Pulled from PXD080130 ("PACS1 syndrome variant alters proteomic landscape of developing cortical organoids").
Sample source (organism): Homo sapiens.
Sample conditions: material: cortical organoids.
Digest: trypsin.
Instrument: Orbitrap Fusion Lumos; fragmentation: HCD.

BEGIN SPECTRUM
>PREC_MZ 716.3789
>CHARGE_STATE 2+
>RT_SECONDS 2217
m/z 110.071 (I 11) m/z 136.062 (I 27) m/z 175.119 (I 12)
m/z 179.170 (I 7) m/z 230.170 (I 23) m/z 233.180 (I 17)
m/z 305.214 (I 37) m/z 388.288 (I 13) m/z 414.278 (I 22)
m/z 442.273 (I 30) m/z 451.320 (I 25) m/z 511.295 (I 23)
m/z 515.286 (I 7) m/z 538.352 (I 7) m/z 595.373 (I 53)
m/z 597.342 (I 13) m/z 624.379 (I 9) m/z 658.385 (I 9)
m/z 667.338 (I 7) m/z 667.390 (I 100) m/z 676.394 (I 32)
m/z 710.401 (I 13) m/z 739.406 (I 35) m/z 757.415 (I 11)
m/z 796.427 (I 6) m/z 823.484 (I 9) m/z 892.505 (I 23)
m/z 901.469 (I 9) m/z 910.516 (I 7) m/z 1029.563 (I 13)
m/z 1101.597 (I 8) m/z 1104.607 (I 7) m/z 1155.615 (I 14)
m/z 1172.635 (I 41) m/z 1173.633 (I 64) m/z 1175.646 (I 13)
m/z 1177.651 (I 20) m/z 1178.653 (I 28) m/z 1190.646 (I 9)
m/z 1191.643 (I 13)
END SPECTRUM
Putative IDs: {"(tmtpro)-HS(ph)LDGSK(tmtpro)": 0.99}
Modifications: a TMTpro tag on the N-terminus, phosphorylation on S2 and a TMTpro tag on K7
Elemental formula: C46[13C]14H101N12[15N]4O21P
Mass error: +1.2 ppm
Share of listed intensity explained: 49%
Bond coverage: 6 of 6
Taxon: Homo sapiens
Peak labels: H immonium (110.07); intact tag (305.21); a1+ (414.28); b1+ (442.27); y1+ (451.32); b2-H3PO4+ (511.30); y2+ (538.35); y3+ (595.37); b3-H3PO4+ (624.38); prec-H3PO4++ (667.39); y4+ (710.40); b4-H3PO4+ (739.41); b5-H3PO4+ (796.43); y5+ (823.48); y6-H3PO4+ (892.51)